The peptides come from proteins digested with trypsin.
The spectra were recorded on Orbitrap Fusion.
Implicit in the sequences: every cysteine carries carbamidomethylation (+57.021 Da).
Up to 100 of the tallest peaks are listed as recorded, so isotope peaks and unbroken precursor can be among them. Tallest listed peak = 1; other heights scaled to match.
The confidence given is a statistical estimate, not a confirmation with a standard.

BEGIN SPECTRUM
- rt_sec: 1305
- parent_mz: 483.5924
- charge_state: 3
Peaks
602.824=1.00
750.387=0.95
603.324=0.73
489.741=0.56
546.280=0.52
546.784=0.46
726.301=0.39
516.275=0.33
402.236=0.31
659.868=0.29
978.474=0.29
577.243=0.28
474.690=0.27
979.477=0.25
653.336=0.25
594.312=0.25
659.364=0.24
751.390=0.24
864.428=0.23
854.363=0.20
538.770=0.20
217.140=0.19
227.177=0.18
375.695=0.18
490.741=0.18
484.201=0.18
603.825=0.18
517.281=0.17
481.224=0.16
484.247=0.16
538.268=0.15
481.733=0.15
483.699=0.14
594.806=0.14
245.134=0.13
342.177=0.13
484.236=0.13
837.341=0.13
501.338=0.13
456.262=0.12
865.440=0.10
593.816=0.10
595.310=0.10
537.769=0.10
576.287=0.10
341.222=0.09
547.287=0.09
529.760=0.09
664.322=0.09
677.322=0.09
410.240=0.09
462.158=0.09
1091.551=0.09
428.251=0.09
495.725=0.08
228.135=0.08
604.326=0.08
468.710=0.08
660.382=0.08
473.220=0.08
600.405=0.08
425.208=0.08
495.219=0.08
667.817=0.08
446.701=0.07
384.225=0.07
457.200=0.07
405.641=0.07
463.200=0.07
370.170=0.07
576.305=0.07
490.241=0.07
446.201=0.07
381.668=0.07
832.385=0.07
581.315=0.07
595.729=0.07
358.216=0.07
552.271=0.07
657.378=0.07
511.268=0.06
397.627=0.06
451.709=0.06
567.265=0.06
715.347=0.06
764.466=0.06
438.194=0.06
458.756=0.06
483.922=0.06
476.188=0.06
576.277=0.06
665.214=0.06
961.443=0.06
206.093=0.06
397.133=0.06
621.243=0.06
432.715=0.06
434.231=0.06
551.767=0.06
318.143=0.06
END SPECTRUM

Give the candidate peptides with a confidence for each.
MIIINNPHNPTGK [fairly confident, 90%]; else LMIINNPHNPTGK [doubtful, 5%]
Different peptides fit this precursor.

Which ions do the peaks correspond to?
217.14 a2; 227.18 internal-II; 228.14 internal-IN; 245.13 b2; 342.18 internal-INN; 358.22 b3; 370.17 internal-NPTG; 375.70 y7(2+); 384.23 y4-H2O; 402.24 y4; 432.72 y8(2+); 481.22 y9-NH3(2+); 489.74 y9(2+); 490.24 y9(2+) iso1; 516.28 y5; 517.28 y5 iso1; 537.77 y10-NH3(2+); 546.28 y10(2+); 546.78 y10(2+) iso1; 547.29 y10(2+) iso2; 593.82 y11-H2O(2+); 594.31 y11-NH3(2+); 602.82 y11(2+); 603.32 y11(2+) iso1; 603.83 y11(2+) iso2; 604.33 y11(2+) iso3; 653.34 y6; 659.36 y12(2+); 659.87 y12(2+) iso1; 750.39 y7; 751.39 y7 iso1; 864.43 y8; 961.44 y9-NH3; 978.47 y9; 979.48 y9 iso1; 1091.55 y10

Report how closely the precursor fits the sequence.
Against the calculated m/z of 483.5941, the error is -3.6 ppm.

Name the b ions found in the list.
b2 and b3.